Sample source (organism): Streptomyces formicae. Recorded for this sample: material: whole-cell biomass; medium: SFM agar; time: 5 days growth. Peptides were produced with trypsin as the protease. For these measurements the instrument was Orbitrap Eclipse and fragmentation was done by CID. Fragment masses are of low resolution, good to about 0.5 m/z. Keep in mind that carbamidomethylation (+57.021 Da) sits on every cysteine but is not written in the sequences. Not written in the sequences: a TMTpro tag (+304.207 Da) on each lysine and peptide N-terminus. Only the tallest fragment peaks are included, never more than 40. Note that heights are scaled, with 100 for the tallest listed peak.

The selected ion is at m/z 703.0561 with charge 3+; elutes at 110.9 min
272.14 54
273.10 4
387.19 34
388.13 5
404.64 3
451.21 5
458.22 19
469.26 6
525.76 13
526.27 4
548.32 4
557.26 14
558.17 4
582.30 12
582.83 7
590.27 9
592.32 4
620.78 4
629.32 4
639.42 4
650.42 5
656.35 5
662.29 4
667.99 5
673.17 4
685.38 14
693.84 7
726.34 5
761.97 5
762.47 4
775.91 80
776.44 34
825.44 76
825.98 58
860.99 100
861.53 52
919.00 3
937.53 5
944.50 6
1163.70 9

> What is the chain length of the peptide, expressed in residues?
Residue count: 16.

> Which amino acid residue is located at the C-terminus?
Arginine [R].

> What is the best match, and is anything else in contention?
AAYVVELLCQVVADPR - 99%

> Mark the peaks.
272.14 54 y2
273.10 4 ?
387.19 34 y3
388.13 5 y3 iso1
404.64 3 ?
451.21 5 ?
458.22 19 y4
469.26 6 ?
525.76 13 b7++
526.27 4 ?
548.32 4 ?
557.26 14 y5
558.17 4 y5 iso1
582.30 12 b8++ or a3
582.83 7 ?
590.27 9 ?
592.32 4 b3-H2O
620.78 4 ?
629.32 4 ?
639.42 4 y6-NH3
650.42 5 y11++
656.35 5 y6
662.29 4 b9++
667.99 5 ?
673.17 4 ?
685.38 14 ?
693.84 7 ?
726.34 5 b10++
761.97 5 ?
762.47 4 ?
775.91 80 b11++
776.44 34 ?
825.44 76 b12++
825.98 58 ?
860.99 100 b13++
861.53 52 ?
919.00 3 ?
937.53 5 b6
944.50 6 y8
1163.70 9 b8